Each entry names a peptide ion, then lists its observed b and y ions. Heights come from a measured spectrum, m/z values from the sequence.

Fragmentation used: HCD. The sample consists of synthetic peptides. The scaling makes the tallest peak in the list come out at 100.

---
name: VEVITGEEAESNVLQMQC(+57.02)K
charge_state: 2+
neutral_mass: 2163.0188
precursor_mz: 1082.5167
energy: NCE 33
mzs: [147.113, 229.118, 307.143, 328.187, 435.202, 441.271, 542.318, 566.242, 599.340, 694.301, 728.383, 807.385, 857.425, 906.454, 928.462, 1020.497, 1057.505, 1107.529, 1236.571, 1307.608, 1357.648, 1436.651, 1565.693, 1622.715, 1723.763, 1836.847]
intensities: [8, 100, 23, 65, 13, 8, 4, 41, 1, 30, 3, 38, 4, 14, 2, 13, 3, 28, 20, 26, 2, 17, 7, 24, 20, 3]
label: ["y1", "b2", "y2", "b3", "y3", "b4", "b5", "y4", "b6", "y5", "b7", "y6", "b8", "y7", "b9", "y8", "b10", "y9", "y10", "y11", "b13", "y12", "y13", "y14", "y15", "y16"]

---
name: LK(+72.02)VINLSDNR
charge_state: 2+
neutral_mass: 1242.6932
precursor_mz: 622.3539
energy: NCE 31
mzs: [175.119, 289.162, 314.207, 377.247, 404.189, 413.276, 416.220, 465.754, 491.221, 526.360, 535.298, 565.812, 604.305, 640.403, 718.348, 753.487, 831.432, 930.500, 1130.616]
intensities: [14, 30, 99, 1, 4, 39, 1, 1, 17, 1, 1, 4, 17, 1, 48, 1, 71, 100, 4]
label: ["y1", "y2", "b2", "b6^2+", "y3", "b3", "y7^2+", "y8^2+", "y4", "b4", "b9^2+", "y9^2+", "y5", "b5", "y6", "b6", "y7", "y8", "y9"]

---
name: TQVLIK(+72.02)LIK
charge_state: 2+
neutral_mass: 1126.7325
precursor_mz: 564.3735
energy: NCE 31
mzs: [147.113, 230.114, 260.197, 329.182, 373.281, 442.266, 555.350, 573.397, 686.481, 755.466, 799.565, 868.550, 898.634]
intensities: [23, 100, 6, 22, 5, 6, 3, 18, 33, 1, 32, 2, 63]
label: ["y1", "b2", "y2", "b3", "y3", "b4", "b5", "y4", "y5", "b6", "y6", "b7", "y7"]

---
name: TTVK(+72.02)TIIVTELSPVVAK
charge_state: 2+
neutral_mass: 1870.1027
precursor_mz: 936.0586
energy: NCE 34
mzs: [147.113, 203.103, 218.150, 302.171, 317.218, 502.287, 513.340, 600.372, 603.335, 713.456, 716.419, 829.503, 842.498, 943.546, 1042.614, 1155.698, 1268.782, 1369.830, 1569.946]
intensities: [26, 21, 25, 20, 27, 23, 100, 46, 8, 23, 8, 4, 23, 71, 82, 85, 44, 55, 9]
label: ["y1", "b2", "y2", "b3", "y3", "b4", "y5", "y6", "b5", "y7", "b6", "b7", "y8", "y9", "y10", "y11", "y12", "y13", "y14"]